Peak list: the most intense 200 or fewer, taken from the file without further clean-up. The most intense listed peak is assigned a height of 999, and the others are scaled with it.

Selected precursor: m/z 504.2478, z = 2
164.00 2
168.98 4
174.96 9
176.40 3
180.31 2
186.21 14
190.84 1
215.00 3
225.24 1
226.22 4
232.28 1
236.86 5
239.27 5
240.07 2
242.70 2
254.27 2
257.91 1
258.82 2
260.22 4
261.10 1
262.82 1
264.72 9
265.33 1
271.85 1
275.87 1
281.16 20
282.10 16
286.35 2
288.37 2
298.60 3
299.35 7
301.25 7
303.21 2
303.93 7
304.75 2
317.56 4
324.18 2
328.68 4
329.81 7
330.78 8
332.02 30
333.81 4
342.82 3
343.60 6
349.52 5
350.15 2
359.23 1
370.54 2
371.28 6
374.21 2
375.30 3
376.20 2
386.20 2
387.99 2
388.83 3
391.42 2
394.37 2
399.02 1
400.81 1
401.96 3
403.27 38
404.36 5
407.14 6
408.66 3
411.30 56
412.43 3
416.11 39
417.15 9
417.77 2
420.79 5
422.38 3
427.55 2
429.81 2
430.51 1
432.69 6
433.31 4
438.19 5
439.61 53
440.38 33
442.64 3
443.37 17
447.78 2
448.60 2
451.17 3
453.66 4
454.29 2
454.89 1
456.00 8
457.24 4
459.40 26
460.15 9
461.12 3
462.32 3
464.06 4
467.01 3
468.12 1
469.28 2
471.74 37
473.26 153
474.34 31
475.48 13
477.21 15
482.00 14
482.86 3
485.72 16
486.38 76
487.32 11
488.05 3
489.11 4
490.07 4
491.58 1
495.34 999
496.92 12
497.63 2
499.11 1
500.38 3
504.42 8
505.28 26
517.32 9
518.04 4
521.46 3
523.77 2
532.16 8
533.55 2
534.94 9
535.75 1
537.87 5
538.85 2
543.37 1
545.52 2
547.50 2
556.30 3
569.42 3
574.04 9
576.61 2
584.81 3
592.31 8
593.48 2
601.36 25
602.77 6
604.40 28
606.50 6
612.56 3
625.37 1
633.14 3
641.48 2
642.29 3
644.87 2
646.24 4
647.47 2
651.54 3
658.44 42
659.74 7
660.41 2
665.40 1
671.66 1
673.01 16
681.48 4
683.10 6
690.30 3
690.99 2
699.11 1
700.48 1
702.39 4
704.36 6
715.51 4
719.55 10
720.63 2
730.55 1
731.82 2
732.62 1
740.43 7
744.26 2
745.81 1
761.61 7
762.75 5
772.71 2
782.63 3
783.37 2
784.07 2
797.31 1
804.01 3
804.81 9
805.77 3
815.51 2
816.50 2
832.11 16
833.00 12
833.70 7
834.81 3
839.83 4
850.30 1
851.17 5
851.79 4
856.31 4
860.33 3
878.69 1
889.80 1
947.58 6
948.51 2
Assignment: EGYGKGPSGR [0.99]
Intensity explained: 58%
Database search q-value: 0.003
Organism: Desulfovibrio falkowii
Precursor neutral mass: 1006.481 Da
Residues whose order the peaks leave open: P7-R10
Identified fragments:
mz,ion
332.02,b3-H2O
411.30,y8²⁺
416.11,y4
417.15,y4+i
439.61,y9²⁺
473.26,y5
474.34,y5+i
495.34,prec-H2O²⁺
601.36,y6
658.44,y7

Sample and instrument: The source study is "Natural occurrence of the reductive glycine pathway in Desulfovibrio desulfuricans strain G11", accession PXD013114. Species of origin: Desulfovibrio falkowii. Experimental condition: strain: G11 (DSM 7057); material: cells; medium: heterotrophic (acetate/H2/CO2/sulphate); time: late exponential phase. enzyme=trypsin. Mass spectrometer: LTQ Orbitrap. Fragmentation method: CID. Fragment tolerance: 0.5 m/z.